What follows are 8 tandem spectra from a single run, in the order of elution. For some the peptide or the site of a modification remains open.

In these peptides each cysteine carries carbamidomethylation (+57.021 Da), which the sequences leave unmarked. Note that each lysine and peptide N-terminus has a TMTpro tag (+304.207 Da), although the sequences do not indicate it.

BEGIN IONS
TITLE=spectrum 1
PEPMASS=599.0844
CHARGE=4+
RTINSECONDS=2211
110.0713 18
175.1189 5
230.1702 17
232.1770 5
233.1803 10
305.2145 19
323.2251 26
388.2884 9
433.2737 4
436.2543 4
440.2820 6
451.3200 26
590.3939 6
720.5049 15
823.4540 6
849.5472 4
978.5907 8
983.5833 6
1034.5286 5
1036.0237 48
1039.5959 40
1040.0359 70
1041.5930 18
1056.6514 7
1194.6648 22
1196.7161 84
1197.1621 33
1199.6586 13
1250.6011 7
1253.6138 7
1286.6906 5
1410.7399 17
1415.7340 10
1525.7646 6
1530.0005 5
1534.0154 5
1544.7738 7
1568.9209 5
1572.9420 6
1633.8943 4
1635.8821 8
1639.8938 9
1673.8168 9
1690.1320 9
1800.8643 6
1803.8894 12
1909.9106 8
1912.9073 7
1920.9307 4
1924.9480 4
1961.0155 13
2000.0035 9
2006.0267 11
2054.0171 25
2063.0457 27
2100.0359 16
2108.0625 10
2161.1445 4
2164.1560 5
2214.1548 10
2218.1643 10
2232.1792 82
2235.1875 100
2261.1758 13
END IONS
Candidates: no confident match

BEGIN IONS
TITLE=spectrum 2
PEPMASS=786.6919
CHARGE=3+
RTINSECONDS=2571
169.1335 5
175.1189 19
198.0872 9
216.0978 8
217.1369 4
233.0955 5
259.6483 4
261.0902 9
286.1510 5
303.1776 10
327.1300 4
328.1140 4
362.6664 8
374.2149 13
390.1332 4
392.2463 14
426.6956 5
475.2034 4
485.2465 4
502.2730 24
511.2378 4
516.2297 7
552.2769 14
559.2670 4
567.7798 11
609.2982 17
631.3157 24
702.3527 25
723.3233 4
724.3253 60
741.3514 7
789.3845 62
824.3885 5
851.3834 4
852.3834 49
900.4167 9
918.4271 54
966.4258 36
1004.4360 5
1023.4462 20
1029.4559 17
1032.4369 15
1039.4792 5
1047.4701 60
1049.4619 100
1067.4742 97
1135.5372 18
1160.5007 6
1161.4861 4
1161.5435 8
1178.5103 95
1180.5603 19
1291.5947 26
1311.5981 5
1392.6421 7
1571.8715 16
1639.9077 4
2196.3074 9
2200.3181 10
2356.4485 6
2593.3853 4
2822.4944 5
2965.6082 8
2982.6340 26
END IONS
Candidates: none found

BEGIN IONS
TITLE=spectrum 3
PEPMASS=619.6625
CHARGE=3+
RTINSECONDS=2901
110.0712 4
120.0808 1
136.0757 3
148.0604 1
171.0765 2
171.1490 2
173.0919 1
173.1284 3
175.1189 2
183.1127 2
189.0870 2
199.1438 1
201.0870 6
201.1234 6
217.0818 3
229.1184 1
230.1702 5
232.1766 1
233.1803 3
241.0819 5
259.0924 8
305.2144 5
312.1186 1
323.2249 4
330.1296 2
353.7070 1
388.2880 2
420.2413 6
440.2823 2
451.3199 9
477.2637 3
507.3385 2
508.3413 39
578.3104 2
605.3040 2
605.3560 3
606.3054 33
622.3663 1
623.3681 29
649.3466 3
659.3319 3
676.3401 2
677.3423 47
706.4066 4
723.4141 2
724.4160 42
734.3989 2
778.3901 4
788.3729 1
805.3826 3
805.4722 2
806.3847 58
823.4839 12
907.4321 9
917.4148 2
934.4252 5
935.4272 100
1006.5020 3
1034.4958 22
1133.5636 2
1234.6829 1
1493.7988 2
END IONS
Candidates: {"DDAAVETAEEAK": "35%", "DDAAEVTAEEAK": "10%", "another sequence or form": "55%"}
Matched peaks (top candidate): 677.3423 -> b4+, 606.3054 -> b3+, 451.3199 -> y1+, 420.2413 -> b1+, 305.2144 -> tag ion, 1006.5020 -> b7+, 659.3319 -> b4-H2O+, 649.3466 -> a4+, 578.3104 -> a3+

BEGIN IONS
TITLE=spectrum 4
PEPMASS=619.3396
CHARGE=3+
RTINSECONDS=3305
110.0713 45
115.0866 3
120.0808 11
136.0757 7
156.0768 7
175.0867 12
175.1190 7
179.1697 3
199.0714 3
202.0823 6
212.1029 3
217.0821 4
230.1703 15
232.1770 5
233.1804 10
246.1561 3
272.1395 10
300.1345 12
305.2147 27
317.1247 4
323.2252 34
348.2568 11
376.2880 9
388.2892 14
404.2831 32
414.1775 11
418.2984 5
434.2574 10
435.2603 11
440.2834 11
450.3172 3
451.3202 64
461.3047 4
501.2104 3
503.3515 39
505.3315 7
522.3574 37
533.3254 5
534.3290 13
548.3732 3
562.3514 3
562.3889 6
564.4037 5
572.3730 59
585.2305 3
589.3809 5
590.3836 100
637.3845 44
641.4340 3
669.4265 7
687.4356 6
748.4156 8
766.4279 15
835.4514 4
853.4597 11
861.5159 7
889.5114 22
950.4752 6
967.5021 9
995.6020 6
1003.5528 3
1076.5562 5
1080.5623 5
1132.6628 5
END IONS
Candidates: no peptide assigned

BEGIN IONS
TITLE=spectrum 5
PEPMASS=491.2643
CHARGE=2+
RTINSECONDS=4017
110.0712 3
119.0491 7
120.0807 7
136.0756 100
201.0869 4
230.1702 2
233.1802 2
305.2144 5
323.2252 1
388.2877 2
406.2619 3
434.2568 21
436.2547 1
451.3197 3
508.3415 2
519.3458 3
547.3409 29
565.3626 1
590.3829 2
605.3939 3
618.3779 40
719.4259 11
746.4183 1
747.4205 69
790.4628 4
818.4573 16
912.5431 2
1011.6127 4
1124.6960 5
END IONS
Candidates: not identified

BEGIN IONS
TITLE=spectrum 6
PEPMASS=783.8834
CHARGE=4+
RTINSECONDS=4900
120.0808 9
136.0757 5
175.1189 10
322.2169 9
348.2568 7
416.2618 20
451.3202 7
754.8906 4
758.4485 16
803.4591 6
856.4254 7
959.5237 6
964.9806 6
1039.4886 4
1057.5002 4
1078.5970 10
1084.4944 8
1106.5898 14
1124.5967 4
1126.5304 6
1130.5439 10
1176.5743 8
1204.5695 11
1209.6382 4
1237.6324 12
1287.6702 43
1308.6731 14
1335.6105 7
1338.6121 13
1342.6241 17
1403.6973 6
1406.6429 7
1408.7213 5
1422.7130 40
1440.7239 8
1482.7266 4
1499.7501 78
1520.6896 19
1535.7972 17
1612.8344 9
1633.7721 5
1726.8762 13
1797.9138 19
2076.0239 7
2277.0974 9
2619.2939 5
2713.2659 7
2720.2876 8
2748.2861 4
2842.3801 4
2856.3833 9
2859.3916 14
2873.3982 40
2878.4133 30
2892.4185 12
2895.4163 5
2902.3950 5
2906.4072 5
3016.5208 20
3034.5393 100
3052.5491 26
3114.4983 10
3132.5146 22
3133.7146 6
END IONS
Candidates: no reliable match

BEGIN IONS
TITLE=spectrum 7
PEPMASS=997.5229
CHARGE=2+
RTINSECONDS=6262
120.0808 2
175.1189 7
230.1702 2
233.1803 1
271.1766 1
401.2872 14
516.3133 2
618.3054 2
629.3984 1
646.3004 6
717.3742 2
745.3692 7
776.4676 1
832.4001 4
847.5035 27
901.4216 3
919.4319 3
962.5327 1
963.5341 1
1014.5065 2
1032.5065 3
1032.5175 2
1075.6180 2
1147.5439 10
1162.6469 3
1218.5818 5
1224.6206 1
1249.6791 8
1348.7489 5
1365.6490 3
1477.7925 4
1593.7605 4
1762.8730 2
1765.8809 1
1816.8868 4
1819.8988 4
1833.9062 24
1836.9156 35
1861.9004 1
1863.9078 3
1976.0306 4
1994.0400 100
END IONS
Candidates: unidentified

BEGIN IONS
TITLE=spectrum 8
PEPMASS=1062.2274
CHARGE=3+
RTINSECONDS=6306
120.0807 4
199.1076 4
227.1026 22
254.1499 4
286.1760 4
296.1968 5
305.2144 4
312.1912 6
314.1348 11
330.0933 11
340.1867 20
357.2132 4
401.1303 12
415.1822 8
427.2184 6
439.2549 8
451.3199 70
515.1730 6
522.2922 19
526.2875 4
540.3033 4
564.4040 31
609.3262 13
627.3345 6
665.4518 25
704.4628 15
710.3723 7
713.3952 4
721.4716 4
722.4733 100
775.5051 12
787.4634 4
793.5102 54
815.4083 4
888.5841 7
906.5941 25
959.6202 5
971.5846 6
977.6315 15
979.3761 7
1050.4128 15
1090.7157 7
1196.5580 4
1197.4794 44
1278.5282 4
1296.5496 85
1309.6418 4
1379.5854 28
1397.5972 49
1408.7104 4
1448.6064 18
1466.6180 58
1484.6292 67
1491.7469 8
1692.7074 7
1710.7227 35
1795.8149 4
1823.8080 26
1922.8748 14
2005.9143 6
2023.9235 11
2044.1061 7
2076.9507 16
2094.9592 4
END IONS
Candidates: no reliable match

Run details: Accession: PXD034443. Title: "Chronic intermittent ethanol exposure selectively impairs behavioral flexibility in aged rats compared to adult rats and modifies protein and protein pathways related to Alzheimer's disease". The origin of the sample is Rattus norvegicus. Conditions of this sample: material: hippocampus; time: aged (70 weeks old at start); tmt mix: ethanol gavage and water gavage rats; fraction: 3. Peptides were produced with trypsin as the protease. Which instrument? Q Exactive HF.